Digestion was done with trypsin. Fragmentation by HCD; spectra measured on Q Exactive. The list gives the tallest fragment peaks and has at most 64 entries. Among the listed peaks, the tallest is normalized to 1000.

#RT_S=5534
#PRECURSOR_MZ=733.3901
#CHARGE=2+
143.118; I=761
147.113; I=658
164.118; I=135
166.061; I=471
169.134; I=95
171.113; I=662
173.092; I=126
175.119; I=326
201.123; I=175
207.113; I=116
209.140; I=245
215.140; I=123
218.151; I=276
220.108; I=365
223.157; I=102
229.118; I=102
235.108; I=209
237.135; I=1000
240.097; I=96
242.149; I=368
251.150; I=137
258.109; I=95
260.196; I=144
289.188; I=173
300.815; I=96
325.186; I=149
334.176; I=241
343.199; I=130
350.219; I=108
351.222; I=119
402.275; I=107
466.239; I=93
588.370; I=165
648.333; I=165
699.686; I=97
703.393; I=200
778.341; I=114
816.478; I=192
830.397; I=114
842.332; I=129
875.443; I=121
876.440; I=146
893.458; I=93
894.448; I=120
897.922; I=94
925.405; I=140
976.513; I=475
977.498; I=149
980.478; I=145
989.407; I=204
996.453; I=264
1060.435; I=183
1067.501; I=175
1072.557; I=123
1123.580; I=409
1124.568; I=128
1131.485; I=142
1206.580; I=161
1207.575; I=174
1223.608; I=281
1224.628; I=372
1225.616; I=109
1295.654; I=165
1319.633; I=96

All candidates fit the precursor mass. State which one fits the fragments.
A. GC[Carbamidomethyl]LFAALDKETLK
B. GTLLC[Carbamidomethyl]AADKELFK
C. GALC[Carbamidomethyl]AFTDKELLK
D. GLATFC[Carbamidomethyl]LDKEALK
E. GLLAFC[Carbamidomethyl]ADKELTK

The peptide is GLATFC[Carbamidomethyl]LDKEALK (D). b and y ions that find a matching peak: 3 for A, 1 for B, 5 for C, 14 for D and 4 for E.

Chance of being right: 99%
Fragment assignments:
143.12  a2+
147.11  y1+
171.11  b2+
242.15  b3+
260.20  y2+
325.19  b4-H2O+
343.20  b4+
588.37  y5+
648.33  y11++
703.39  y6+
816.48  y7+
976.51  y8+
1123.58  y9+
1206.58  b11+
1207.58  b11+ isotope
1224.63  y10+
1295.65  y11+